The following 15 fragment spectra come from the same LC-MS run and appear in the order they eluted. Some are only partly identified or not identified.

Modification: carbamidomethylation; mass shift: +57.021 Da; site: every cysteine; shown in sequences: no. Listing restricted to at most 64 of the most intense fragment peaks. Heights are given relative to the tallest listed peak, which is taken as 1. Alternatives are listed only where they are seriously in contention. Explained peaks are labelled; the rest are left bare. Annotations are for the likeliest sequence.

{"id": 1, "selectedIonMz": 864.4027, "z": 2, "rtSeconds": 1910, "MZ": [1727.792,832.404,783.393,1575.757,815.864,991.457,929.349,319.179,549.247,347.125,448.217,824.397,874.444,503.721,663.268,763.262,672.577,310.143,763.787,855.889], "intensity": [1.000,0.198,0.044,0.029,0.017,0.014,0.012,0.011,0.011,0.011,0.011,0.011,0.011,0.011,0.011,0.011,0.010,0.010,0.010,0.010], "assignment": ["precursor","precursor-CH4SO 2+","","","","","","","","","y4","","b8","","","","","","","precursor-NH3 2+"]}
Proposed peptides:
1) IRGAYNQAQM(ox)MESGR: unlikely
2) IRGAYNQAQMM(ox)ESGR: unlikely

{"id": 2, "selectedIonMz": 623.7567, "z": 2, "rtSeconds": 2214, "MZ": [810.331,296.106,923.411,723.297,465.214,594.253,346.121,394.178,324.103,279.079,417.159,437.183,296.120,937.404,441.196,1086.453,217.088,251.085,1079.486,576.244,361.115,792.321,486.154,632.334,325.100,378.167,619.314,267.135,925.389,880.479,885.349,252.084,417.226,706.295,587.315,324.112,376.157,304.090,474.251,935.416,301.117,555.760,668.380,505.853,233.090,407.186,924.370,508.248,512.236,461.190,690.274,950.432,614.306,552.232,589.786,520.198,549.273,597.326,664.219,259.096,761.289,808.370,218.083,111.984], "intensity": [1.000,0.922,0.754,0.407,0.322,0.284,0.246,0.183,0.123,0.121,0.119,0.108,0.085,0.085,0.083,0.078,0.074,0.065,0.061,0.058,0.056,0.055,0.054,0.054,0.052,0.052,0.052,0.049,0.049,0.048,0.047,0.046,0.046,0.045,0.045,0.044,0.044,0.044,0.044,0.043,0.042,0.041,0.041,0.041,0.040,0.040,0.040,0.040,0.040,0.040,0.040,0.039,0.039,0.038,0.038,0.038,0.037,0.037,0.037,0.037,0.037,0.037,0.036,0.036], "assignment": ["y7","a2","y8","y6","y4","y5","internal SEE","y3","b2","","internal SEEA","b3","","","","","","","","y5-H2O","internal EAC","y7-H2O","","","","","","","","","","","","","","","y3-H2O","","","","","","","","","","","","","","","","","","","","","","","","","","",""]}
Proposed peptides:
1) CYISEEACSK: confident
Bonds covered: 6 of 9
Protein match: Uncharacterized endoplasmic reticulum membrane protein C1709.03 (SPBC1709.03, O74728)
Location: 319-328

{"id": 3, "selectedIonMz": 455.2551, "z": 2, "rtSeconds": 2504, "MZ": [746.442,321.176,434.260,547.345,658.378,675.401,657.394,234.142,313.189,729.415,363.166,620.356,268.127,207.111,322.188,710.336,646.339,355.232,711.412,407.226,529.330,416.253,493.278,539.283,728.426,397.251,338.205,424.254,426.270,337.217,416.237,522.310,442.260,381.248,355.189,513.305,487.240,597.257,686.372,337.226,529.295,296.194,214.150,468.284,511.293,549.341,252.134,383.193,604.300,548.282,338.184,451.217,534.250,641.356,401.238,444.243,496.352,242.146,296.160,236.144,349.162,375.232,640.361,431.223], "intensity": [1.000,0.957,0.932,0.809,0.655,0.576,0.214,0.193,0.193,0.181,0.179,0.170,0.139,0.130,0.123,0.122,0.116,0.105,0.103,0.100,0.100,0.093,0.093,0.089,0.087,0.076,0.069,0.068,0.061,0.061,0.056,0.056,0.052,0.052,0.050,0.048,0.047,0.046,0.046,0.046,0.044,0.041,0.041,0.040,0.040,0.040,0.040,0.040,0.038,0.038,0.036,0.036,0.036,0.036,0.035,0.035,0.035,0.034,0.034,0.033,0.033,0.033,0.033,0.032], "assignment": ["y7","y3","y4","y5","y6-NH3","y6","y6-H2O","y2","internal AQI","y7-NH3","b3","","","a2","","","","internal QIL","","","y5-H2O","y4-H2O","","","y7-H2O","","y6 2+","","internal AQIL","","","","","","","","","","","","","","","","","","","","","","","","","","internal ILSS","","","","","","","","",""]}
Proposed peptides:
1) YAQILSSK: confident
Bonds covered: 6 of 7
Protein match: Alpha-1,2-galactosyltransferase (gma12, Q09174)
Location: 346-353

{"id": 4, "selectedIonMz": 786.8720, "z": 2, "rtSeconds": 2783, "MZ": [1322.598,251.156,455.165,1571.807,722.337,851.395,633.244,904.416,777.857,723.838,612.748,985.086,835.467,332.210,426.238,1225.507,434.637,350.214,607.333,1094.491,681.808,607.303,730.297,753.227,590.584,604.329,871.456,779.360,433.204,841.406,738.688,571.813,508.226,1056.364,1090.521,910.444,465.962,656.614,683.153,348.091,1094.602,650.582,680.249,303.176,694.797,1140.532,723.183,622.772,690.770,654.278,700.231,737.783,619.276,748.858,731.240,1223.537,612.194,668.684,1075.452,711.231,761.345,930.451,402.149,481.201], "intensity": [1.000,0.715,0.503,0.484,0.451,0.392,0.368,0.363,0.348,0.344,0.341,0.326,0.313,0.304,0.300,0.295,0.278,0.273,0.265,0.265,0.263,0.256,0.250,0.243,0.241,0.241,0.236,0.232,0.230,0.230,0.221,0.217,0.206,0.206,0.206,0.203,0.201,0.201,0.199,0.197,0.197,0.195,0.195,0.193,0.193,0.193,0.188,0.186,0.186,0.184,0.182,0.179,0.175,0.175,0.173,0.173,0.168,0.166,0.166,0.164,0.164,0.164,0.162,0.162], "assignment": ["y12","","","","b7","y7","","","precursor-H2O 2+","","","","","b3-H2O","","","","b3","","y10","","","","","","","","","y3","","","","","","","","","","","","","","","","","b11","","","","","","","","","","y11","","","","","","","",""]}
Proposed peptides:
1) HIVEGADMTSVEER: probable
Bonds covered: 5 of 13
Protein match: ATP-dependent RNA helicase ded1 (ded1, O13370)
Location: 352-365

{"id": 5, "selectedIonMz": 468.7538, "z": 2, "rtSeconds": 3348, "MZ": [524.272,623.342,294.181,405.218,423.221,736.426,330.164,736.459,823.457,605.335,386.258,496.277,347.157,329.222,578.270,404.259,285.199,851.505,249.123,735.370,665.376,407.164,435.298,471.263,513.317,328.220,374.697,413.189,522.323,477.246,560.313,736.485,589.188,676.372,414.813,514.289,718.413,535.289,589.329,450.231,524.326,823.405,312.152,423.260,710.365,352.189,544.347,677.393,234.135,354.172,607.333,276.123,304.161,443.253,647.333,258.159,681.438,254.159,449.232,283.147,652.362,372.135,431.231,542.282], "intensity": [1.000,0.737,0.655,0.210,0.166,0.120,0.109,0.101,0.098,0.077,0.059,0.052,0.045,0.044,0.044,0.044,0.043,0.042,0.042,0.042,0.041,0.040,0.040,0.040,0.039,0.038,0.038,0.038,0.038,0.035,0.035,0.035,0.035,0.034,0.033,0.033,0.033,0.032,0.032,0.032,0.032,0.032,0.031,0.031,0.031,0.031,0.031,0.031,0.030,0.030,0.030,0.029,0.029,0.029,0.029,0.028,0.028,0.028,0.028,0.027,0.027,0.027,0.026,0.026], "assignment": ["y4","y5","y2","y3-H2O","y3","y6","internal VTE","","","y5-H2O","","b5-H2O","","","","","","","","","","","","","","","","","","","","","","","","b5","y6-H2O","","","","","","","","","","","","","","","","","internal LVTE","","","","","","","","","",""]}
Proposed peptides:
1) EALVTEFK: confident
Bonds covered: 5 of 7
Protein match: Lon protease homolog, mitochondrial (pim1, Q09769)
Location: 470-477

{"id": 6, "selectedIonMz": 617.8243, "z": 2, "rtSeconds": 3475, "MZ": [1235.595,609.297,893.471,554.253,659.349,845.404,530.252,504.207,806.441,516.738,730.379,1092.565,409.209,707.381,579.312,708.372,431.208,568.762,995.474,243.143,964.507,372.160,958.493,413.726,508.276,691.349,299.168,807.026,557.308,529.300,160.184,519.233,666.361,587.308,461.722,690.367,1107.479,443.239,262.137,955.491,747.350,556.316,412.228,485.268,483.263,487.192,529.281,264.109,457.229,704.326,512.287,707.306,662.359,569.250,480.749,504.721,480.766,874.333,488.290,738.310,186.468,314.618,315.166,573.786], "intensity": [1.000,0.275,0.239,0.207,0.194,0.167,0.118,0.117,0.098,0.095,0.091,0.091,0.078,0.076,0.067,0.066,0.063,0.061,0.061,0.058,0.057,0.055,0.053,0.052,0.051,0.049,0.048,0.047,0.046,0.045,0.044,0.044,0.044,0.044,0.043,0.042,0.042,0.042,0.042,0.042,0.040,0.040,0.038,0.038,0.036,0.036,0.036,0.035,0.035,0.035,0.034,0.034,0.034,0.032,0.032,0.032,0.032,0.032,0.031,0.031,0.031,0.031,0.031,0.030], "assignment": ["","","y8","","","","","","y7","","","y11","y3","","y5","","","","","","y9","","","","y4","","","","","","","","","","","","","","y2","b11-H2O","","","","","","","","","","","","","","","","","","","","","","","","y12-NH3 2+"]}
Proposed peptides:
1) AAGAASVQAVFDK: confident
Bonds covered: 8 of 12
Protein match: Zuotin (zuo1, Q9Y7I8)
Location: 409-421

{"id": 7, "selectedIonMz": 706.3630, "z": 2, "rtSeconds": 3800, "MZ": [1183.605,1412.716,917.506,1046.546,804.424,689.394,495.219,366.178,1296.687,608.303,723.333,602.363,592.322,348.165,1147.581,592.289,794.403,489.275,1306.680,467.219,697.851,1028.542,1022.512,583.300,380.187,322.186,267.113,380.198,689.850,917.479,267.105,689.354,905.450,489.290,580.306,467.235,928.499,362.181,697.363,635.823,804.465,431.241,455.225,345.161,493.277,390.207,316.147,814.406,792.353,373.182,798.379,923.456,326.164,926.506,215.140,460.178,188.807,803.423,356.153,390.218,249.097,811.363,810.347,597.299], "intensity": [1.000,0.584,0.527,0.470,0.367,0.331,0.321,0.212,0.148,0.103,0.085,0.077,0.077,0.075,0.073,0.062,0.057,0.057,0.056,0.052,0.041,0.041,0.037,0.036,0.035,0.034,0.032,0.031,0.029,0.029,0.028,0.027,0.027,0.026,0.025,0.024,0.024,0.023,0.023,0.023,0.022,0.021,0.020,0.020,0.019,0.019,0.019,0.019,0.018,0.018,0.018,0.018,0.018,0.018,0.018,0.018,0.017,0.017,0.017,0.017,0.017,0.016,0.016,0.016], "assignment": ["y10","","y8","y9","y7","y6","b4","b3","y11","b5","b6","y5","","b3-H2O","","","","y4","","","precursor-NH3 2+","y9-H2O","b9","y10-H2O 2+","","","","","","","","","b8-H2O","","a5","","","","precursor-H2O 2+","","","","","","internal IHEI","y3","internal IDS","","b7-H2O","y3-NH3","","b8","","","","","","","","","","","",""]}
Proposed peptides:
1) DIHEIDSLVQSR: confident
Bonds covered: 9 of 11
Protein match: Uncharacterized J domain-containing protein C63.03 (SPCC63.03, Q9Y7T0)
Location: 107-118

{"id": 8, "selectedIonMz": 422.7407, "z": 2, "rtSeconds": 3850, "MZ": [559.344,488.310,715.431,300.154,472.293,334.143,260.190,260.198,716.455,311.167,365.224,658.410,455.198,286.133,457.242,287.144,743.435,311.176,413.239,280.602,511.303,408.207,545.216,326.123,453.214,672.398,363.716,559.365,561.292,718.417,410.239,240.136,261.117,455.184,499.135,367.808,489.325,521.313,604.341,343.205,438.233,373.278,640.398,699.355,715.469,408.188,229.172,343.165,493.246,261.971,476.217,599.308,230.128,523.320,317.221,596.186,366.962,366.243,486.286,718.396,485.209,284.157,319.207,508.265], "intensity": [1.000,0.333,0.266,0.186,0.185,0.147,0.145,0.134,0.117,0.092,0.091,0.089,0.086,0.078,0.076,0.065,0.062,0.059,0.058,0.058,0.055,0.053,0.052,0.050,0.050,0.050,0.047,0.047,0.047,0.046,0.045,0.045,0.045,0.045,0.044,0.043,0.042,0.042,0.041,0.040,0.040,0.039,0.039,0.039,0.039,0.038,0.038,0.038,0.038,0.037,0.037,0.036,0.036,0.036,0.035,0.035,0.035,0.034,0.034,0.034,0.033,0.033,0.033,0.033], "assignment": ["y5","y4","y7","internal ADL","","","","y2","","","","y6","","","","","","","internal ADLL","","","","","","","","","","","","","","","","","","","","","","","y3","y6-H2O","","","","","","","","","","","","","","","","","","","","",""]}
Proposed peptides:
1) EGVADLLK: confident
Bonds covered: 6 of 7
Protein match: Lanosterol 14-alpha demethylase erg11 (erg11, Q09736)
Location: 166-173

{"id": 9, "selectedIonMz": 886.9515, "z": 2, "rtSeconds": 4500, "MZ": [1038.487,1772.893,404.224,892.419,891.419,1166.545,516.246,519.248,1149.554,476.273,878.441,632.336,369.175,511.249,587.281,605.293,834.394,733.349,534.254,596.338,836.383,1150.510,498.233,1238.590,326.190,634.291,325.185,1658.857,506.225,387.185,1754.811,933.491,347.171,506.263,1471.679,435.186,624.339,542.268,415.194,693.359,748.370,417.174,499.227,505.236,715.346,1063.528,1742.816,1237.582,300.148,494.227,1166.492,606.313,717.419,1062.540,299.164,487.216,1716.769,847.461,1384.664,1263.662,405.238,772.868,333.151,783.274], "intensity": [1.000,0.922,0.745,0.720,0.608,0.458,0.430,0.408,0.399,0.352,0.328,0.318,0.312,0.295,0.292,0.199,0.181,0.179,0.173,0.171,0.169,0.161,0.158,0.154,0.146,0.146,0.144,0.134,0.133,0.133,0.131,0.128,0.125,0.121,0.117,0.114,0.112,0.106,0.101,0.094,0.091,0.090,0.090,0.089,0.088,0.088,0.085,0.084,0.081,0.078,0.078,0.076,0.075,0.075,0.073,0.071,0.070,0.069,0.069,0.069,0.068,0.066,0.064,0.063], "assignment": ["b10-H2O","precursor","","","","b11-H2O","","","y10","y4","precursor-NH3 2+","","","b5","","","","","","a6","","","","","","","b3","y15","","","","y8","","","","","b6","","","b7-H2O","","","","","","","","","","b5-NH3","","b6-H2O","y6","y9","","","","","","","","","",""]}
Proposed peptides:
1) NPIADLSESEQLELSK: confident
Bonds covered: 8 of 15
Protein match: Mitochondrial import inner membrane translocase subunit tim8 (tim8, Q09783)
Location: 7-22
Probable second peptide in the scan: EVASFAQFGSDLDAGTR/2 at m/z 885.92, with y4 404.224 | b5 534.254 | b6 605.293 | y6 632.336 | b7 733.349 | y8 834.394 | y9 891.419 | y12 1237.582 | y14 1471.679

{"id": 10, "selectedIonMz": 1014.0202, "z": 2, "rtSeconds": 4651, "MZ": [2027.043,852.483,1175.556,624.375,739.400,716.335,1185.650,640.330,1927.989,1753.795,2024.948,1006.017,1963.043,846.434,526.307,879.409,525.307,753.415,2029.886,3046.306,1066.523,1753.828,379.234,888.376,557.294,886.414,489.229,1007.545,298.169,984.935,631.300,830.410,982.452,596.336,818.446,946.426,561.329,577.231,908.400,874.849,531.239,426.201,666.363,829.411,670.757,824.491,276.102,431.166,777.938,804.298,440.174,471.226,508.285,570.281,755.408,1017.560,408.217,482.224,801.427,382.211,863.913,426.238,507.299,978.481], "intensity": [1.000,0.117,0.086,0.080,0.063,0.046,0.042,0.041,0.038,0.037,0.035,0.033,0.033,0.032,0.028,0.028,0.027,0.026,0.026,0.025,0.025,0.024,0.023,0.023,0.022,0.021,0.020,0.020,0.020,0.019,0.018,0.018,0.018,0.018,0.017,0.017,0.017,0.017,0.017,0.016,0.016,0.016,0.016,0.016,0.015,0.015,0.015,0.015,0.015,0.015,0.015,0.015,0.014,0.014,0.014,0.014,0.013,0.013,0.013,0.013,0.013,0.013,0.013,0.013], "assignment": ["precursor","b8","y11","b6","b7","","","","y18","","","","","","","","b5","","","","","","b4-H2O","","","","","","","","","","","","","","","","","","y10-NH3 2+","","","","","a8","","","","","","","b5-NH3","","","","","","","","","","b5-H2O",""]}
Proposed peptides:
1) VPVTQVDIPAEDGEM(ox)GILK: probable
Bonds covered: 5 of 18
Protein match: ATP synthase subunit delta, mitochondrial (atp16, Q9P6R6)
Location: 53-71

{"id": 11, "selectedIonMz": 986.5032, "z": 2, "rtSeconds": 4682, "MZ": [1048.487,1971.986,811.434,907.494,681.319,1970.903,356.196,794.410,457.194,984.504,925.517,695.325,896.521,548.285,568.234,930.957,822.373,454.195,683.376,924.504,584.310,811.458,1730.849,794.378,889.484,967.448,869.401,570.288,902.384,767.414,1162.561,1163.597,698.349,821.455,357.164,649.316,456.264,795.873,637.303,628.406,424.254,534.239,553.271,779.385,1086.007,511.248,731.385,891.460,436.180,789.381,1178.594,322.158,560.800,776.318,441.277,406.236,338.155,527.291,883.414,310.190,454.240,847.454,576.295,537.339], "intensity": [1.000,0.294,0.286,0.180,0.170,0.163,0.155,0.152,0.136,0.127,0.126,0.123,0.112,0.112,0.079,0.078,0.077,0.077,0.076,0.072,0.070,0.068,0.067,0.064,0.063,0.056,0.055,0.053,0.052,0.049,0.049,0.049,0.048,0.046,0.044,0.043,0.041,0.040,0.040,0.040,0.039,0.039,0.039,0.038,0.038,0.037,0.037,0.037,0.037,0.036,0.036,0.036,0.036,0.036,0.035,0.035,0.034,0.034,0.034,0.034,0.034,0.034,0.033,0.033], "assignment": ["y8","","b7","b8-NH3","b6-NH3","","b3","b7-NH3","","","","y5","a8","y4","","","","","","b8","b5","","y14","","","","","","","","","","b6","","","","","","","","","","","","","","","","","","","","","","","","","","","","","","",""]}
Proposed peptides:
1) LQNLDNLLPQQM(ox)SWQK: confident
Bonds covered: 8 of 15
Protein match: Large ribosomal subunit protein mL59 (mrpl25, Q9UUJ5)
Location: 71-86

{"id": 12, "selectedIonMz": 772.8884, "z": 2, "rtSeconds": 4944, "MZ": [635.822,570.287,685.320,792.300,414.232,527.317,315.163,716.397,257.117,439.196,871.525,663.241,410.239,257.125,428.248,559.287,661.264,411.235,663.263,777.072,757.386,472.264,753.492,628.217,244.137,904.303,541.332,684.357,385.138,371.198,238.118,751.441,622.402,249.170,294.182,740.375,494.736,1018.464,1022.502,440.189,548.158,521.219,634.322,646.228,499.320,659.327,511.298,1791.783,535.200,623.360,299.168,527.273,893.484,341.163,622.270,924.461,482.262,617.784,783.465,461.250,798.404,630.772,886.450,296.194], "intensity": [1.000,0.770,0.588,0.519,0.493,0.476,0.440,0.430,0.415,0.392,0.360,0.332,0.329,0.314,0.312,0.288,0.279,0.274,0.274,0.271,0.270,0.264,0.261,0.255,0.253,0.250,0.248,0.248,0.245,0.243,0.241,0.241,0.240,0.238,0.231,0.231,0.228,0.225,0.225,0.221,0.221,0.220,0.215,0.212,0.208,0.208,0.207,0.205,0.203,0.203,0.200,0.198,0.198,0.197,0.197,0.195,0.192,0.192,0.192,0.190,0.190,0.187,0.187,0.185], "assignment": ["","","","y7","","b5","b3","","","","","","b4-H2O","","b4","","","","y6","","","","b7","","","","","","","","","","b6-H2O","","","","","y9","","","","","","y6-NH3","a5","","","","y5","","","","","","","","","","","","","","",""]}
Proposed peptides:
1) INSLVILEQQADSD: probable
Bonds covered: 6 of 13
Protein match: Dynamin-like GTPase msp1, mitochondrial (msp1, P87320)
Location: 890-903

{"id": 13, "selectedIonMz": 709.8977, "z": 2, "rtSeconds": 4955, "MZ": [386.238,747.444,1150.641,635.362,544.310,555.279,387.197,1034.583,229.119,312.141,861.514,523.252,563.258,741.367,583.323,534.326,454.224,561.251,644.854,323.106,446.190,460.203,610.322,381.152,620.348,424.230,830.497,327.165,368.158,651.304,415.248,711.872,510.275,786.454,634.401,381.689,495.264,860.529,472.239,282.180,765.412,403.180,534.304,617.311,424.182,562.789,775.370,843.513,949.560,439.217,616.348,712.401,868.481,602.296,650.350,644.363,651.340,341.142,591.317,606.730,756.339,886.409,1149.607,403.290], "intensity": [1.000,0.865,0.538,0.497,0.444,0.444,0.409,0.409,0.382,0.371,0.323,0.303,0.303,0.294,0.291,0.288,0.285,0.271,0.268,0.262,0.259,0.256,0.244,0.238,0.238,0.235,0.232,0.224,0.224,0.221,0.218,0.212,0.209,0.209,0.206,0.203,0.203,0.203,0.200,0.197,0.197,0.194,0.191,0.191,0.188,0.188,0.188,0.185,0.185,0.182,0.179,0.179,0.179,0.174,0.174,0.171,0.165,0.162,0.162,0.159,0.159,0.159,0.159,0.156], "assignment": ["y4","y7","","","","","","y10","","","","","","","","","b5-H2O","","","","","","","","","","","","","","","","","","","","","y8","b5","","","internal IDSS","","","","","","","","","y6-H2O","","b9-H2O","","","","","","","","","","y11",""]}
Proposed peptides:
1) VGIDSSLITFPAAK: probable
Bonds covered: 6 of 13
Protein match: Uncharacterized peptidase C22G7.01c (SPAC22G7.01c, Q09795)
Location: 111-124

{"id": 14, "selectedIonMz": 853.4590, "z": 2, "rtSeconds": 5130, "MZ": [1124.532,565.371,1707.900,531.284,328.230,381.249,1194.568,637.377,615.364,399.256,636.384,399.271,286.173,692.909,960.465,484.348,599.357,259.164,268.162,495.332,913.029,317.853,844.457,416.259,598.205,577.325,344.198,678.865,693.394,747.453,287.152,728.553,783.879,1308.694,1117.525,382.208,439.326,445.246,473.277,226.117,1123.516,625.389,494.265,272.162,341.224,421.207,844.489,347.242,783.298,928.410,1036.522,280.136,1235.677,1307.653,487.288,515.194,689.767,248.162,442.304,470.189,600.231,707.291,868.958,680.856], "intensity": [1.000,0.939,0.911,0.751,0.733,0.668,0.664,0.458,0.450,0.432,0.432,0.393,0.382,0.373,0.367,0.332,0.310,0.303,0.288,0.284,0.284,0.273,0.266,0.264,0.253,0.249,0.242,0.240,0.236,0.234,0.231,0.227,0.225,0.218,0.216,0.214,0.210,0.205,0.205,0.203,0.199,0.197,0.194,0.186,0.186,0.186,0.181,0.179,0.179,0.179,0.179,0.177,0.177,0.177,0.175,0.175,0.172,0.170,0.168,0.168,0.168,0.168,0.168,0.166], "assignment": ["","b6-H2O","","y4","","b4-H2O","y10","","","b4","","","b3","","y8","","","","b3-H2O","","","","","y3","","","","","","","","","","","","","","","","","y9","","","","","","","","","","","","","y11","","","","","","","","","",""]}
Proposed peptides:
1) ALTILAYSDNLDLQR: confident
Bonds covered: 7 of 14
Protein match: Vacuolar protein 8 (vac8, O43028)
Location: 51-65

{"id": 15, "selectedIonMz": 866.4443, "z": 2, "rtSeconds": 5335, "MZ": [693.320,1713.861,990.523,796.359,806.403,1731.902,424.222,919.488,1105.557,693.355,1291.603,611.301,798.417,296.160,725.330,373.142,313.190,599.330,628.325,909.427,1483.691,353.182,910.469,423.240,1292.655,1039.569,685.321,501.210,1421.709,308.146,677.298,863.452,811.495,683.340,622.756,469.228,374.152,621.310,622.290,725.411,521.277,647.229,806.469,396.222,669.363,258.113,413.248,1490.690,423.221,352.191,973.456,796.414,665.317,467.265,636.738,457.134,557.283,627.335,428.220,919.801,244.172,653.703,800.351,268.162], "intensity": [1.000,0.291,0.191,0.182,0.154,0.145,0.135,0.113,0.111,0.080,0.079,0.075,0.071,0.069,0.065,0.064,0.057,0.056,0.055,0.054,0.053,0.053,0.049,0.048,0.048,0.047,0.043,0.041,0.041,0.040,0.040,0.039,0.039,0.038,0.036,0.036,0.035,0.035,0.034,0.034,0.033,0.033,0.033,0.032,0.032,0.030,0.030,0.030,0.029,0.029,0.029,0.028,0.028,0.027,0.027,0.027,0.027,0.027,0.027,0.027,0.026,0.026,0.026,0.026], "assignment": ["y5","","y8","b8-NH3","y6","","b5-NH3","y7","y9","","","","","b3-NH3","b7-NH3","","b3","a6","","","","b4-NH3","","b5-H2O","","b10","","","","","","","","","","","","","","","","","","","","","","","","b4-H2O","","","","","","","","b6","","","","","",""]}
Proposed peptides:
1) QLAGAWDALIPYEER: probable
Bonds covered: 6 of 14
Protein match: Endopolyphosphatase (ppn1, Q9C1W8)
Location: 194-208

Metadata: The sample comes from Schizosaccharomyces pombe 927. Sample details: material: mitochondria; extract: anti-cMyc immunoprecipitate. enzyme=trypsin. What were the spectra measured on? timsTOF Pro.